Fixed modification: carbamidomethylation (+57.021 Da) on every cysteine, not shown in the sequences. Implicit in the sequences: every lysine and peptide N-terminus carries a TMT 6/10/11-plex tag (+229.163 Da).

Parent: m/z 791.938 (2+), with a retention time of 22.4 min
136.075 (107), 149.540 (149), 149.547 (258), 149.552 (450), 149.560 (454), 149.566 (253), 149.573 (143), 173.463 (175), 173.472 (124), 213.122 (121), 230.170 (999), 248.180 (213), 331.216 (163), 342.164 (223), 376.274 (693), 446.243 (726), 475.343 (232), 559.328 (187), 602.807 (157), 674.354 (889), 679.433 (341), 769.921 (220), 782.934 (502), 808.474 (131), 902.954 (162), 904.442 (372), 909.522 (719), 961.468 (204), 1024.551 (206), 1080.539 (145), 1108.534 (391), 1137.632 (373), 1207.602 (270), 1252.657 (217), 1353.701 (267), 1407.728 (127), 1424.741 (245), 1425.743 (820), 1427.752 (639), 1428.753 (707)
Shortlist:
* TN[Deamidated]LDTEGFVK	0.99
Formula: C65[13C]8H117N13[15N]2O23
Intensity explained: 56%
Cleavages seen: 9 of 9
Organism: Chaetomium thermophilum
Assigned peaks: 230.170 (tag ion); 331.216 (b1); 376.274 (y1); 446.243 (b2); 475.343 (y2); 559.328 (b3); 674.354 (b4); 679.433 (y4); 782.934 (parent-H2O++); 808.474 (y5); 904.442 (b6); 909.522 (y6); 961.468 (b7); 1024.551 (y7); 1080.539 (a8); 1108.534 (b8); 1137.632 (y8); 1207.602 (b9); 1252.657 (y9)

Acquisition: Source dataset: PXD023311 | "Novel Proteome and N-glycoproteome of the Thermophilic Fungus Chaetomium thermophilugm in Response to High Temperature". Taxonomy: Thermochaetoides thermophila. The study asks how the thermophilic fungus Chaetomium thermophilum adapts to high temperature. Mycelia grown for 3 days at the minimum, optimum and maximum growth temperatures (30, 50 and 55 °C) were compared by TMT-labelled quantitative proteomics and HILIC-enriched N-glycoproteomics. Experimental condition: strain: CGMCC 3.17990; material: mycelium; medium: CCM medium; time: 3 days growth; temperature: 30, 50 and 55 °C mixed in one TMT set; fraction: 9. The protease here was trypsin. Instrument: Q Exactive Plus, HCD.